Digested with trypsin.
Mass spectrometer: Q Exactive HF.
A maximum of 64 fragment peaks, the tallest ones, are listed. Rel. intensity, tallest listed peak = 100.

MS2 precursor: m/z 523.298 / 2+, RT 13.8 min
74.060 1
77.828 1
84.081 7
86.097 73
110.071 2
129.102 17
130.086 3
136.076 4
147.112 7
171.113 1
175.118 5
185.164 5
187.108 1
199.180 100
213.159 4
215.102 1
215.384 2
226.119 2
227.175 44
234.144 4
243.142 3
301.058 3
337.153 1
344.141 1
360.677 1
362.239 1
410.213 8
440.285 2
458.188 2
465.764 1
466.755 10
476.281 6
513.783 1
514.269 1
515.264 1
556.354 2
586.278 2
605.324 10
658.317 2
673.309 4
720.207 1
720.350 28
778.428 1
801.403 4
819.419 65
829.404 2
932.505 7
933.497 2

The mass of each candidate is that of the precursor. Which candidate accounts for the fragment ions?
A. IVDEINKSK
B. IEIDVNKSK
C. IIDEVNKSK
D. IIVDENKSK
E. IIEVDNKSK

Answer: D
How many b and y ions does each candidate match? 7 for A, 6 for B, 9 for C, 12 for D and 9 for E.

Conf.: almost certain
Marked peaks:
- immonium K-NH3, 84.081
- immonium L/I, 86.097
- y(1)-H2O, 129.102
- y(1)-NH3, 130.086
- y(1), 147.112
- internal IV-CO, 185.164
- internal VD-CO, 187.108
- a(2), 199.180
- internal IV, 213.159
- internal VD, 215.102
- b(2), 227.175
- y(2), 234.144
- internal NK, 243.142
- y(6)^2, 360.677
- y(3), 362.239
- y(7)^2, 410.213
- internal VDEN, 458.188
- y(8)^2, 466.755
- y(4), 476.281
- y(5), 605.324
- y(6), 720.350
- y(7)-H2O, 801.403
- y(7), 819.419
- y(8), 932.505